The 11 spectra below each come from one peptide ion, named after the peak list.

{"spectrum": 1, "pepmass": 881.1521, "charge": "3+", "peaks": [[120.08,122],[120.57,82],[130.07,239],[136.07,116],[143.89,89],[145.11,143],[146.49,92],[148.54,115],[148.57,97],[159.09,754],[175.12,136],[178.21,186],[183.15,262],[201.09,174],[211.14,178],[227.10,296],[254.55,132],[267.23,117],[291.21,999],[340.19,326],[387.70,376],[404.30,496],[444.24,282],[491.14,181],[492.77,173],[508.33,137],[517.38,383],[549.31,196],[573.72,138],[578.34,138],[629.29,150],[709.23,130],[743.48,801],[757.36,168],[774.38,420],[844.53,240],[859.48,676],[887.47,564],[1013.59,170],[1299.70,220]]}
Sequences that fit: {"(itraq4)-ERSEQIPLSNWAELTPELLK(itraq4)": "high, 90%"}
PTMs: an iTRAQ 4-plex tag on the N-terminus and an iTRAQ 4-plex tag on K20; Intensity explained: 75%; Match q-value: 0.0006; Precursor neutral mass: 2640.434 Da; Order not shown by the fragments: E1-Q5, S9-L14, P16-E17
Fragment matches:
tag ion	145.11
imm. W	159.09
int(IP-CO)	183.15
int(AE)	201.09
int(IP)	211.14
int(PE)	227.10
y1	291.21
int(PEL)	340.19
b5^2	387.70
y2	404.30
b6^2	444.24
b7^2	492.77
y3	517.38
b8^2	549.31
b4-NH3	629.29
y5	743.48
b5-NH3	757.36
b5	774.38
y6	844.53
a6	859.48
b6	887.47

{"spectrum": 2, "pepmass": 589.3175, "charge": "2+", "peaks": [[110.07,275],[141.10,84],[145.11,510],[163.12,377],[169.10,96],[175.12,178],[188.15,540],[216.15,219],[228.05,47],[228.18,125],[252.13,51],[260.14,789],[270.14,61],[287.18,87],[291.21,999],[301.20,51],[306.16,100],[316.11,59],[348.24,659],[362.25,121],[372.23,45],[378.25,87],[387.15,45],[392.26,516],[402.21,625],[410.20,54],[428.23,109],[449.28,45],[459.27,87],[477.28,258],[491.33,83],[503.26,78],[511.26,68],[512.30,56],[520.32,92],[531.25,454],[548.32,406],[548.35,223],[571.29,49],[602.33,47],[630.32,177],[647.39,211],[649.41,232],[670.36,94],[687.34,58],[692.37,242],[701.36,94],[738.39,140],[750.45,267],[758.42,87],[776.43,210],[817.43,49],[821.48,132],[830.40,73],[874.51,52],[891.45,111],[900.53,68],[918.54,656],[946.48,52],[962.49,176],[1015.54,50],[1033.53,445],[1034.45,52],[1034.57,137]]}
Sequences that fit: {"(itraq4)-AADEVAEGK(itraq4)": "very high, 99%"}
PTMs: an iTRAQ 4-plex tag on the N-terminus and an iTRAQ 4-plex tag on K9; Intensity explained: 48%; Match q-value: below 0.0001; Precursor neutral mass: 1176.620 Da; Order not shown by the fragments: none
Fragment matches:
tag ion	145.11
a1	188.15
b1	216.15
b2	287.18
y1	291.21
int(ADE)	316.11
y2	348.24
b3	402.21
y3-H2O	459.27
y3	477.28
a4	503.26
b4	531.25
y4	548.32
a5	602.33
b5	630.32
y5	647.39
b6	701.36
y6-H2O	758.42
y6	776.43
b7	830.40
y7	891.45
y8	962.49

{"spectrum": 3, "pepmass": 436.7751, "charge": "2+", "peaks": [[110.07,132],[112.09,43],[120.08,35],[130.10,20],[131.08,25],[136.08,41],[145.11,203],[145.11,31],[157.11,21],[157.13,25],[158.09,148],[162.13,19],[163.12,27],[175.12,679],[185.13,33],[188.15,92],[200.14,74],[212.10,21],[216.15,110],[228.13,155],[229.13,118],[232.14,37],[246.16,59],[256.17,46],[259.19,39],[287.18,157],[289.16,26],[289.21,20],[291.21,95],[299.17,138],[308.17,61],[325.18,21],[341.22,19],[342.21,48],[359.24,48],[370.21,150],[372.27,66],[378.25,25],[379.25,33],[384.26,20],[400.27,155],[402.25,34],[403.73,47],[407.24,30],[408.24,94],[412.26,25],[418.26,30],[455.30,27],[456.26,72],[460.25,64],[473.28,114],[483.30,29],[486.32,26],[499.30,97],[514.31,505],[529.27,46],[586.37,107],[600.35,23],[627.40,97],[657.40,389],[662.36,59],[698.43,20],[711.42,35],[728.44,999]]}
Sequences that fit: {"(itraq4)-AAINIAR": "very high, 99%"}
PTMs: an iTRAQ 4-plex tag on the N-terminus; Intensity explained: 60%; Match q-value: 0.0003; Precursor neutral mass: 871.536 Da; Order not shown by the fragments: none
Fragment matches:
imm. R-NH3	112.09
tag ion	145.11
y1-H2O	157.11
int(AI-CO)	157.13
y1-NH3	158.09
y1	175.12
int(AI)	185.13
a1	188.15
int(IN-CO)	200.14
b1	216.15
int(IN)	228.13
y2-NH3	229.13
y2	246.16
a2	259.19
b2	287.18
int(AIN)	299.17
int(INI)	341.22
y3-NH3	342.21
y3	359.24
a3	372.27
b3	400.27
int(AINI)	412.26
y4-NH3	456.26
y4	473.28
a4	486.32
b4	514.31
y5	586.37
b5	627.40
y6	657.40
b6	698.43

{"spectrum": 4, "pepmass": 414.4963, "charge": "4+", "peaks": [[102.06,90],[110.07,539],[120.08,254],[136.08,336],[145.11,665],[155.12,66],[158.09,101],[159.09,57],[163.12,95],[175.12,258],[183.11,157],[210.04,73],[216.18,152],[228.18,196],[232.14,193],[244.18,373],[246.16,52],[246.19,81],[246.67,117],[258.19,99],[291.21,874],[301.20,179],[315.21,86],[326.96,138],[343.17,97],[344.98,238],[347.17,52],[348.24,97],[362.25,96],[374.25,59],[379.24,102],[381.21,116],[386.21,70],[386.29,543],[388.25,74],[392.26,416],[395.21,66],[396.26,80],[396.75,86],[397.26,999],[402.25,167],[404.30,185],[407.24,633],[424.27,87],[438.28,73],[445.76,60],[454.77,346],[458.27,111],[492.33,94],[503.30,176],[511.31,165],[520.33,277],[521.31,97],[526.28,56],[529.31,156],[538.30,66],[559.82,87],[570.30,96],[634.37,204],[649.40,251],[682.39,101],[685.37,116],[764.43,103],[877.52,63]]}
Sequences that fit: {"(itraq4)-VYINLDK(itraq4)ETK(itraq4)": "high, 90%"}
PTMs: an iTRAQ 4-plex tag on the N-terminus, an iTRAQ 4-plex tag on K7 and an iTRAQ 4-plex tag on K10; Intensity explained: 53%; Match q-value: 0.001; Precursor neutral mass: 1653.956 Da; Order not shown by the fragments: none
Fragment matches:
imm. E	102.06
imm. Y	136.08
tag ion	145.11
a1	216.18
b1	244.18
y1	291.21
y2-H2O	374.25
a2	379.24
y4-H2O^2	388.25
y2	392.26
y4^2	397.26
int(K(itraq4)E)	402.25
b2	407.24
y5-H2O^2	445.76
y5^2	454.77
a3	492.33
y3-H2O	503.30
y6^2	511.31
b3	520.33
y3	521.31
y7-NH3^2	559.82
b4	634.37

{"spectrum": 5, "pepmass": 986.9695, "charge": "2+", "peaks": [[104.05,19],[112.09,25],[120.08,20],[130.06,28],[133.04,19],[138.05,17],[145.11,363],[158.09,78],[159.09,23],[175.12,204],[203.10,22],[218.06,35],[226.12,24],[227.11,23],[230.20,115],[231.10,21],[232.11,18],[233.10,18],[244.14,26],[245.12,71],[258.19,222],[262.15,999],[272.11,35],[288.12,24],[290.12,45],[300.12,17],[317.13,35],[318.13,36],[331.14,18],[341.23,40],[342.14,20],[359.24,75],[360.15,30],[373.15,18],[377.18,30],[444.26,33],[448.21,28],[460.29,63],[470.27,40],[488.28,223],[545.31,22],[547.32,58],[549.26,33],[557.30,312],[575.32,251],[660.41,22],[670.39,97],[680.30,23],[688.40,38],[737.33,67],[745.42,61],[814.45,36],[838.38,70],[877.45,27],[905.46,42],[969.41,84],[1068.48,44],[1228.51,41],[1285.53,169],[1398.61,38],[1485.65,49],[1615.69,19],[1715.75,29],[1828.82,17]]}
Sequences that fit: {"(itraq4)-ITESIGC(cam)VMTGMTADSR": "very high, 99%"}
PTMs: an iTRAQ 4-plex tag on the N-terminus and carbamidomethylation on C7; Intensity explained: 93%; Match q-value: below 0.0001; Precursor neutral mass: 1971.924 Da; Order not shown by the fragments: none
Fragment matches:
imm. M	104.05
imm. R-NH3	112.09
imm. C(cam)	133.04
tag ion	145.11
y1-NH3	158.09
y1	175.12
int(TE-CO)	203.10
int(GC(cam))	218.06
a1	230.20
int(TE)	231.10
int(MT)	233.10
y2-H2O	244.14
y2-NH3	245.12
b1	258.19
y2	262.15
int(MTG-H2O)	272.11
int(TAD)	288.12
int(MTG)	290.12
int(TES-H2O)	300.12
int(GC(cam)V)	317.13
int(TES)	318.13
int(IGC(cam))	331.14
b2-H2O	341.23
b2	359.24
y3-NH3	360.15
y3	377.18
y4	448.21
a3	460.29
b3-H2O	470.27
b3	488.28
a4	547.32
y5	549.26
b4-H2O	557.30
b4	575.32
a5	660.41
b5-H2O	670.39
y6	680.30
b5	688.40
y7	737.33
b6	745.42
y8	838.38
a7	877.45
b7	905.46
y9	969.41
y10	1068.48
y11	1228.51
y12	1285.53
y13	1398.61
y14	1485.65
y16	1715.75

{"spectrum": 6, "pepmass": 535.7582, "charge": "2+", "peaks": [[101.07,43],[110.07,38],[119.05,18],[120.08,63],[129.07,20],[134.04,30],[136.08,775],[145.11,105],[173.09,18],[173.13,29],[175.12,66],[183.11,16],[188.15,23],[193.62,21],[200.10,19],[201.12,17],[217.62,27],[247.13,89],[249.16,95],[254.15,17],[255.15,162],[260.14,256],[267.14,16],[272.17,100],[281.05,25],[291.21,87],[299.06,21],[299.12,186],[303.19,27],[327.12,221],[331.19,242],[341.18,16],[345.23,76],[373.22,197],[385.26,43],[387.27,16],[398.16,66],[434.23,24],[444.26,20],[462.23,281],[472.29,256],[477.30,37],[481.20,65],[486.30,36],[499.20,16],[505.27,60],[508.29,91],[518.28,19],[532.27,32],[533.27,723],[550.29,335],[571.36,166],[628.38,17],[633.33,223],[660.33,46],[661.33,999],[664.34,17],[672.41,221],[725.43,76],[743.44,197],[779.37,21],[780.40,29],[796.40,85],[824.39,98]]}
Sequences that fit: {"(itraq4)-WMAQYID": "very high, 98%"}
PTMs: an iTRAQ 4-plex tag on the N-terminus; Intensity explained: 51%; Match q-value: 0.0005; Precursor neutral mass: 1069.502 Da; Order not shown by the fragments: none
Fragment matches:
imm. Q	101.07
y1	134.04
imm. Y	136.08
tag ion	145.11
int(AQ)	200.10
y2	247.13
a1	303.19
b1	331.19
a2	434.23
b2	462.23
a3	505.27
b3	533.27
a4	633.33
b4	661.33
a5	796.40
b5	824.39

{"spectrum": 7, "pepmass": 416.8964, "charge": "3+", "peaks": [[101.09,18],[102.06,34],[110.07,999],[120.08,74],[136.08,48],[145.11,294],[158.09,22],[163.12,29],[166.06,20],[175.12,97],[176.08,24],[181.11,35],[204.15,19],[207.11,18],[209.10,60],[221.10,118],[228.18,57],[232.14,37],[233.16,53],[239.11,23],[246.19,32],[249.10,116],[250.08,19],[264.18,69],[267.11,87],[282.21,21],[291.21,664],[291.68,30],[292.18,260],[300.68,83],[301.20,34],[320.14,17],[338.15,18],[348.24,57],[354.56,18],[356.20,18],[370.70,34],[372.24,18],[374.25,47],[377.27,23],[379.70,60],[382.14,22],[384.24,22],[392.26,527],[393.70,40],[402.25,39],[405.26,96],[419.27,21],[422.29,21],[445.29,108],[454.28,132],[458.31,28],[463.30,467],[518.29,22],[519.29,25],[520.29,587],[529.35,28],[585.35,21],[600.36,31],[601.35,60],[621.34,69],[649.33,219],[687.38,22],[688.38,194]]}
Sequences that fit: {"(itraq4)-FIDEHATK(itraq4)": "high, 90%"}
PTMs: an iTRAQ 4-plex tag on the N-terminus and an iTRAQ 4-plex tag on K8; Intensity explained: 77%; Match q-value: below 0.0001; Precursor neutral mass: 1247.667 Da; Order not shown by the fragments: none
Fragment matches:
imm. E	102.06
imm. H	110.07
imm. F	120.08
tag ion	145.11
int(HA-CO)	181.11
int(HA)	209.10
int(EH-CO)	239.11
int(EH-H2O)	249.10
a1	264.18
int(EH)	267.11
y1	291.21
y4-H2O^2	291.68
b1	292.18
y4^2	300.68
int(EHA-H2O)	320.14
int(EHA)	338.15
y5-H2O^2	356.20
y2-H2O	374.25
a2	377.27
int(DEH)	382.14
y2	392.26
b5^2	393.70
b2	405.26
y3-H2O	445.29
y3	463.30
b3	520.29
y4	600.36
a4	621.34
b4	649.33

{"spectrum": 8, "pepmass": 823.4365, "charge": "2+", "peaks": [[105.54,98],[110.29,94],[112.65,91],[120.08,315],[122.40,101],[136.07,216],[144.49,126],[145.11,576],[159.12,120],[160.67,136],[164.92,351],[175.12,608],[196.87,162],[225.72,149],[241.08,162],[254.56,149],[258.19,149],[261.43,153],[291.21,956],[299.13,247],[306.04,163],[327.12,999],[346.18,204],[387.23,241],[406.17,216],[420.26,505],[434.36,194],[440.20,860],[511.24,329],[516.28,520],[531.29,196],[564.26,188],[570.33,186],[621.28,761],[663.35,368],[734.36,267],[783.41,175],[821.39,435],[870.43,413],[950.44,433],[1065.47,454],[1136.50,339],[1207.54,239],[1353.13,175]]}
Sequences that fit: {"(itraq4)-IEEFLSSFEEK(itraq4)": "high, 90%"}
PTMs: an iTRAQ 4-plex tag on the N-terminus and an iTRAQ 4-plex tag on K11; Intensity explained: 32%; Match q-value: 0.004; Precursor neutral mass: 1644.858 Da; Order not shown by the fragments: S7-E9
Fragment matches:
imm. F	120.08
tag ion	145.11
b1	258.19
y1	291.21
b2	387.23
y2	420.26
b3	516.28
y3-H2O	531.29
b4	663.35
y5	783.41
y6	870.43

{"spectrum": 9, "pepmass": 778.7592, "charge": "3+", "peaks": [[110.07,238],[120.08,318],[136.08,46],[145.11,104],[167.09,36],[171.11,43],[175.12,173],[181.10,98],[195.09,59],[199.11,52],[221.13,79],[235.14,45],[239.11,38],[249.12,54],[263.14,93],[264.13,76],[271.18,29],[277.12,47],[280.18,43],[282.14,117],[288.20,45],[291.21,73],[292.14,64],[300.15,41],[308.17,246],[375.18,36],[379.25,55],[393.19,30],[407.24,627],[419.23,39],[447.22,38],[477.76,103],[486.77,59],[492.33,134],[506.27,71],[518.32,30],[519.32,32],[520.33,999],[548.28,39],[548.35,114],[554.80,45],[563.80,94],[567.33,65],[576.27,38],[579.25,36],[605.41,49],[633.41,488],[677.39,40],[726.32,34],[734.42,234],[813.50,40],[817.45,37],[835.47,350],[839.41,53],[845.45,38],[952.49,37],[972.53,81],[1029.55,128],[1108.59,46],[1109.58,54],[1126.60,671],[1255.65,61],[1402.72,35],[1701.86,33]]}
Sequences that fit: {"(itraq4)-YVIIPTTFEPGHTGEFLLR": "very high, 99%"}
PTMs: an iTRAQ 4-plex tag on the N-terminus; Intensity explained: 91%; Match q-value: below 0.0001; Precursor neutral mass: 2333.256 Da; Order not shown by the fragments: P5-T7, F16-L17
Fragment matches:
imm. H	110.07
imm. F	120.08
imm. Y	136.08
tag ion	145.11
int(GH-CO)	167.09
int(PT-CO)	171.11
y1	175.12
int(PT-H2O)	181.10
int(GH)	195.09
int(PT)	199.11
int(TF-CO)	221.13
int(HT)	239.11
int(TF)	249.12
y2-NH3	271.18
int(FE)	277.12
a1	280.18
int(PTT-H2O)	282.14
y2	288.20
int(PGH)	292.14
int(PTT)	300.15
b1	308.17
a2	379.25
int(PGHT)	393.19
b2	407.24
int(PTTF)	447.22
y8-H2O^2	477.76
y8^2	486.77
a3	492.33
y9-H2O^2	506.27
b3	520.33
y4	548.35
y10-H2O^2	554.80
y10^2	563.80
int(PTTFE)	576.27
int(PGHTGE)	579.25
a4	605.41
b4	633.41
y5	677.39
y6	734.42
b6-H2O	813.50
y7-H2O	817.45
y7	835.47
y8	972.53
y9	1029.55
y10-H2O	1108.59
y10-NH3	1109.58
y10	1126.60
y11	1255.65
y12	1402.72
y15	1701.86

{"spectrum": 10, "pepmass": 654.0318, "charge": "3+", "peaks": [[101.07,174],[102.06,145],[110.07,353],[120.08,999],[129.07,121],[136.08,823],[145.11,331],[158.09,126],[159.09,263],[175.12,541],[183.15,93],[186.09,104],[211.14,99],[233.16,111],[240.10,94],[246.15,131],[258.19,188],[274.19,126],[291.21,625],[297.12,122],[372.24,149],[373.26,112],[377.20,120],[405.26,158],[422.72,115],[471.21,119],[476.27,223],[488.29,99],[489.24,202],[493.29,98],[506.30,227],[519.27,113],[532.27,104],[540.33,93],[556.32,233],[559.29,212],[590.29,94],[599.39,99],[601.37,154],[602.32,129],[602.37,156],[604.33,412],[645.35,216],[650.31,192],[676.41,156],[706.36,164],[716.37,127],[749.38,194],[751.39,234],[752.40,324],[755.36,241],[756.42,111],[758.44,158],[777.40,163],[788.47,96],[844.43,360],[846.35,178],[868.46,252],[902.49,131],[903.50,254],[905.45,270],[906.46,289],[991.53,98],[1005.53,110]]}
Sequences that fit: {"(itraq4)-NLC(cam)LLYSLYGISQK(itraq4)": "very high, 98%"}
PTMs: an iTRAQ 4-plex tag on the N-terminus, carbamidomethylation on C3 and an iTRAQ 4-plex tag on K14; Intensity explained: 25%; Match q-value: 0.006; Precursor neutral mass: 1959.074 Da; Order not shown by the fragments: N1-L2, Y6-Y9, G10-I11, S12-Q13
Fragment matches:
imm. Q	101.07
imm. Y	136.08
tag ion	145.11
y1-NH3	274.19
y1	291.21
b2	372.24
y3	506.30
b3	532.27
b4	645.35
y5	676.41
b5	758.44
b6-H2O	903.50

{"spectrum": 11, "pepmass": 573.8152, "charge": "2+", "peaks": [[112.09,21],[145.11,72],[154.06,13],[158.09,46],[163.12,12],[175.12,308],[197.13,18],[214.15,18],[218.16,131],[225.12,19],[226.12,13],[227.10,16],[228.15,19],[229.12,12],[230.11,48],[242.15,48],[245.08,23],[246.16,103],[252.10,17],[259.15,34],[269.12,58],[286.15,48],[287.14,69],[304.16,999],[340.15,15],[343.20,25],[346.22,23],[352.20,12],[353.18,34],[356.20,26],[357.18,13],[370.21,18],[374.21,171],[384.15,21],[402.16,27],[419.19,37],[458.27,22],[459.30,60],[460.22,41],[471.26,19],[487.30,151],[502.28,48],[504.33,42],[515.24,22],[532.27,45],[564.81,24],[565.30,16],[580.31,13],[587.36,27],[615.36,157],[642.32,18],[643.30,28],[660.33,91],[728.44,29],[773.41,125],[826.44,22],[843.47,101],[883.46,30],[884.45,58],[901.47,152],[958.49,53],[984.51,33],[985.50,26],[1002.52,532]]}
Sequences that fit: {"(itraq4)-TQLQLDER": "very high, 99%"}
PTMs: an iTRAQ 4-plex tag on the N-terminus; Intensity explained: 74%; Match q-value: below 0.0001; Precursor neutral mass: 1145.616 Da; Order not shown by the fragments: none
Fragment matches:
imm. R-NH3	112.09
tag ion	145.11
y1-NH3	158.09
y1	175.12
int(QL-CO)	214.15
a1	218.16
int(LD)	229.12
int(QL)	242.15
int(DE)	245.08
b1	246.16
y2-H2O	286.15
y2-NH3	287.14
y2	304.16
a2	346.22
b2-H2O	356.20
int(QLD)	357.18
int(QLQ)	370.21
b2	374.21
y3-NH3	402.16
y3	419.19
a3	459.30
b3	487.30
y4-NH3	515.24
y4	532.27
precursor-H2O^2	564.81
precursor-NH3^2	565.30
a4	587.36
b4	615.36
y5-H2O	642.32
y5-NH3	643.30
y5	660.33
b5	728.44
y6	773.41
b6-NH3	826.44
b6	843.47
y7-H2O	883.46
y7-NH3	884.45
y7	901.47

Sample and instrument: Sample from Mus musculus. Recorded for this sample: material: sperm; itraq mix: Cmtm4 knockout and wild type. The enzyme used for digestion was trypsin. Spectra from Q Exactive.